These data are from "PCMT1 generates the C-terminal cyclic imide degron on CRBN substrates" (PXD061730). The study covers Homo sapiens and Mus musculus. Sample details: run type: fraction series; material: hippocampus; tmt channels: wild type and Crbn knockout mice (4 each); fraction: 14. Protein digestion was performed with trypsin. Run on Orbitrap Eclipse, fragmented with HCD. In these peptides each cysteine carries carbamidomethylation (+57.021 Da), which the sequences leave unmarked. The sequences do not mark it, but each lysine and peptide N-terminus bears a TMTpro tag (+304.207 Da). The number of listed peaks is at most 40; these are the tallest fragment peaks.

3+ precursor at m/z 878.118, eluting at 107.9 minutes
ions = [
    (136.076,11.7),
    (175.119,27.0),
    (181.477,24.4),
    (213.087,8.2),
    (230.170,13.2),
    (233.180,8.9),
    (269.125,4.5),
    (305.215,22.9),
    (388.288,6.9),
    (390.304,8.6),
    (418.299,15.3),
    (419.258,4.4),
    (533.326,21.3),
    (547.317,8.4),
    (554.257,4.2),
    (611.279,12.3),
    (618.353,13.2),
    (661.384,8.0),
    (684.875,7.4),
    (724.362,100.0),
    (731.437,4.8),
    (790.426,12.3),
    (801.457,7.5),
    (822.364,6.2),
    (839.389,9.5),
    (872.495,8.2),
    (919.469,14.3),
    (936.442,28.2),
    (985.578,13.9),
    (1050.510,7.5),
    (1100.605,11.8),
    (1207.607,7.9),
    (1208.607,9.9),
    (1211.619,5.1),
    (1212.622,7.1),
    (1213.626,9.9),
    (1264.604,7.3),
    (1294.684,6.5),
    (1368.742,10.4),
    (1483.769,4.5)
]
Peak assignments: 175.119: y1 +R, 554.257: y4 +SYE, 611.279: y5 +G, 724.362: y6 +I, 839.389: y7 +D, 936.442: y8 +P, 1368.742: y9 +K, 684.875: y9^2+, 1483.769: y10 +D, 418.299: b1 +L, 533.326: b2 +D, 661.384: b3 +Q, 790.426: b4 +E, 919.469: b5 +E, 1050.510: b6 +M, 1264.604: b8 +VD, 822.364: y7-17, 390.304: a1, 213.087: internal PD, 136.076: Y immonium, 305.215: cleaved tag
Interpretation: LDQEEMVDKPDIGSYER
Confidence: secure
Formula: C101[13C]14H184N24[15N]4O39S; Explained intensity: 66%; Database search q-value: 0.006; Measured neutral mass: 2631.332 Da; Residues whose order the peaks leave open: S14-E16